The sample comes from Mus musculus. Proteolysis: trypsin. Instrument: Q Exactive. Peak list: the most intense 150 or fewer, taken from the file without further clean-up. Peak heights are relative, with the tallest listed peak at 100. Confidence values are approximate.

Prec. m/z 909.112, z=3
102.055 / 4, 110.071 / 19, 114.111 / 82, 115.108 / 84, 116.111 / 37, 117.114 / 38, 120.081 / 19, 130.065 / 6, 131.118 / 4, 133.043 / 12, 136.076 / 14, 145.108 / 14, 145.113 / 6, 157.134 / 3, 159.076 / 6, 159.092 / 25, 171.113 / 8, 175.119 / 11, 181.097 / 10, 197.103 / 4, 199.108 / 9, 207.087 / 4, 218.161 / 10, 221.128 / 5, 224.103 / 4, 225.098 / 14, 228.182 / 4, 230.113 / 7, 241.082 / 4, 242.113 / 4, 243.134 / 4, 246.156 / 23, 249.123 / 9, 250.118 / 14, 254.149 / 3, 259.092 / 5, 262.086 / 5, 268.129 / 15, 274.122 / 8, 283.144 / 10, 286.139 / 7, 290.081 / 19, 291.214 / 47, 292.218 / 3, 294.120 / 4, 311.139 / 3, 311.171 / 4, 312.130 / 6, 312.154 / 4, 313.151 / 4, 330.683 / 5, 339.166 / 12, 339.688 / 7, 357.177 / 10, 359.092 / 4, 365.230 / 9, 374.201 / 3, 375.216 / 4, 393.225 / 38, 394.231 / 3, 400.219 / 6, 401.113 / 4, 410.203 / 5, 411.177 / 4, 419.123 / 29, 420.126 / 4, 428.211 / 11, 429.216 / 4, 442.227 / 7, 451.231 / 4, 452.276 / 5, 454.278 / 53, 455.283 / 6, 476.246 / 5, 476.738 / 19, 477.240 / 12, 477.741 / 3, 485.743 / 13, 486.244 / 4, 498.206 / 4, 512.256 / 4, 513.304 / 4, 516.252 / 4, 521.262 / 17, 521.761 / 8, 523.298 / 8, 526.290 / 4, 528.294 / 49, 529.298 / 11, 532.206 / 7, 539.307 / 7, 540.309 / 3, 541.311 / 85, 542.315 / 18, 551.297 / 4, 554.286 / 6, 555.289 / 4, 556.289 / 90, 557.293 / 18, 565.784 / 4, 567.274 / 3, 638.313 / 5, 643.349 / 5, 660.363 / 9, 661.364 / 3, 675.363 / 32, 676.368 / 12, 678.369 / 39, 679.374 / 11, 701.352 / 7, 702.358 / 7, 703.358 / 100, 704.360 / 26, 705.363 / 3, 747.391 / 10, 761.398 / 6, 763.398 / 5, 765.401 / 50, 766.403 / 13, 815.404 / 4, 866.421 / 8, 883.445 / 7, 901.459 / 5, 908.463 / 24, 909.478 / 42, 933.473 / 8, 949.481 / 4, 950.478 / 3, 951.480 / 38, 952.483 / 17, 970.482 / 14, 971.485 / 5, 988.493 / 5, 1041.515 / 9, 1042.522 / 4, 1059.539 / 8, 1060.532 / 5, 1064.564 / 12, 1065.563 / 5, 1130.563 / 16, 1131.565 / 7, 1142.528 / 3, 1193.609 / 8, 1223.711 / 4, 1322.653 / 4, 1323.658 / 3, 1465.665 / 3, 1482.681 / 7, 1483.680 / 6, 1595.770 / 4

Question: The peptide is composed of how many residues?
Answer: The peptide has 20 residues.

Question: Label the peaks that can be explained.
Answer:
- 291.214: y1
- 454.278: y2
- 541.311: y3
- 678.369: y4
- 339.688: y4++
- 765.401: y5
- 951.480: y6
- 476.246: y6++
- 1064.564: y7
- 1193.609: y8
- 1322.653: y9
- 1482.681: y10
- 1595.770: y11
- 246.156: b1
- 393.225: b2
- 556.289: b3
- 703.358: b4
- 901.459: b6
- 988.493: b7
- 1130.563: b9
- 523.298: y3-H2O
- 660.363: y4-H2O
- 330.683: y4-H2O++
- 747.391: y5-H2O
- 374.201: y5-H2O++
- 933.473: y6-H2O
- 1465.665: y10-NH3
- 375.216: b2-H2O
- 883.445: b6-H2O
- 970.482: b7-H2O
- 1041.515: b8-H2O
- 218.161: a1
- 365.230: a2
- 528.294: a3
- 675.363: a4
- 159.076: internal SA
- 171.113: internal PT-CO
- 181.097: internal PT-H2O
- 197.103: internal SH-CO
- 199.108: internal PT
- 207.087: internal SH-H2O
- 225.098: internal SH
- 230.113: internal SAA
- 241.082: internal EE-H2O
- 243.134: internal EI
- 259.092: internal EE
- 262.086: internal C(cam)E-CO
- 268.129: internal PTS-H2O
- 274.122: internal LC(cam)
- 283.144: internal FY-CO
- 286.139: internal PTS
- 290.081: internal C(cam)E
- 294.120: internal SHS-H2O
- 311.139: internal FY
- 312.130: internal SHS
- 357.177: internal PTSA
- 401.113: internal C(cam)EE-H2O
- 411.177: internal WSH
- 419.123: internal C(cam)EE
- 428.211: internal PTSAA
- 429.216: internal EIW
- 498.206: internal WSHS
- 532.206: internal LC(cam)EE
- 102.055: imm E
- 110.071: imm H
- 120.081: imm F
- 133.043: imm C(cam)
- 136.076: imm Y
- 159.092: imm W
- 145.108: cleaved tag
- 114.111: reporter ion
- 115.108: reporter ion
- 116.111: reporter ion
- 117.114: reporter ion
- 292.218: y1 isotope
- 394.231: b2 isotope
- 420.126: internal C(cam)EE isotope
- 455.283: y2 isotope
- 529.298: a3 isotope
- 542.315: y3 isotope
- 557.293: b3 isotope
- 661.364: y4-H2O isotope
- 676.368: a4 isotope
- 679.374: y4 isotope
- 704.360: b4 isotope
- 705.363: b4 2nd isotope
- 766.403: y5 isotope
- 952.483: y6 isotope
- 971.485: b7-H2O isotope
- 1042.522: b8-H2O isotope
- 1065.563: y7 isotope
- 1131.565: b9 isotope
- 1323.658: y9 isotope
- 1483.680: y10 isotope

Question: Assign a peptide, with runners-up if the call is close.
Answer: (itraq4)-TFYFPTSAALC(cam)EEIWSHSYK(itraq4)
How sure: very strong, 99%

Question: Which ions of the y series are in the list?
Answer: y1, y2, y3, y4, y5, y6, y7, y8, y9, y10 and y11.

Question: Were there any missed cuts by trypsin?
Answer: Zero missed sites.